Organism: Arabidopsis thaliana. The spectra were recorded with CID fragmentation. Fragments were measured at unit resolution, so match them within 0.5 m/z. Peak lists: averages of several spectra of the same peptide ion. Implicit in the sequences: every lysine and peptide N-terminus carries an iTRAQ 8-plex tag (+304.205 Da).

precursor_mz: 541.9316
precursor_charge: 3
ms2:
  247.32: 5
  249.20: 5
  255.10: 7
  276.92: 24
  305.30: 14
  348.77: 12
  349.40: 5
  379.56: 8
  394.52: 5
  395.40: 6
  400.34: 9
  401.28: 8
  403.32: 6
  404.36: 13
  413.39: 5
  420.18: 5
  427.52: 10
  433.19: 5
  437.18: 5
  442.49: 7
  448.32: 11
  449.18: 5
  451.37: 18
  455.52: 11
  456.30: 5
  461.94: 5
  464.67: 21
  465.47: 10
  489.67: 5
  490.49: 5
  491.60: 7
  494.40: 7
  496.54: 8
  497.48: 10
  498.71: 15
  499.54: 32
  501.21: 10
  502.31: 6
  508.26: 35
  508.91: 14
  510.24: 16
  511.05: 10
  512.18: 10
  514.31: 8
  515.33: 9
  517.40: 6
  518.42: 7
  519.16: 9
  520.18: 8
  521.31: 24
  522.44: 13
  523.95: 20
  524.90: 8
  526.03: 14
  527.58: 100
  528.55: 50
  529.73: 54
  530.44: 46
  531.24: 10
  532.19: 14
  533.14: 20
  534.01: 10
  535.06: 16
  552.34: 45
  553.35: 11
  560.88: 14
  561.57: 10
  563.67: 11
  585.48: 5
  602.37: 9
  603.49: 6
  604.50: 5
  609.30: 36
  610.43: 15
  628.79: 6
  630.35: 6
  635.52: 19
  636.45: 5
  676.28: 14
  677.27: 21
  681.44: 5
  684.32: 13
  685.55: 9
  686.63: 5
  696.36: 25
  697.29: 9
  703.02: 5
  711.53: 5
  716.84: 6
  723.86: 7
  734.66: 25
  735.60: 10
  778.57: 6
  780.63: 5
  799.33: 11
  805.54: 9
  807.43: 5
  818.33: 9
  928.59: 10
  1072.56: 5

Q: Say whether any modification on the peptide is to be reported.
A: Nope.

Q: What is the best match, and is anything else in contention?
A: SEYDESGPSIVH
Confidence: firm
Alternative assignments: -

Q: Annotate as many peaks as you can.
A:
mz,ion
552.34,y5
609.30,y6
508.26,b6^2+
499.54,b6-H2O^2+
696.36,y7
521.31,b2
610.43,y6 13C
305.30,y6^2+
684.32,b3
348.77,y7^2+
553.35,y5 13C
799.33,b4
928.59,b5
697.29,y7 13C
255.10,y2
628.79,b9^2+
1072.56,b7
413.39,y8^2+

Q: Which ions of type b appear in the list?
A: b2, b3, b4, b5, b6, b7 and b9.

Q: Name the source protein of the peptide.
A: Actin-7 (ACT7, P53492), residues 362 to 373.

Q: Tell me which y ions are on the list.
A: y2, y5, y6, y7 and y8.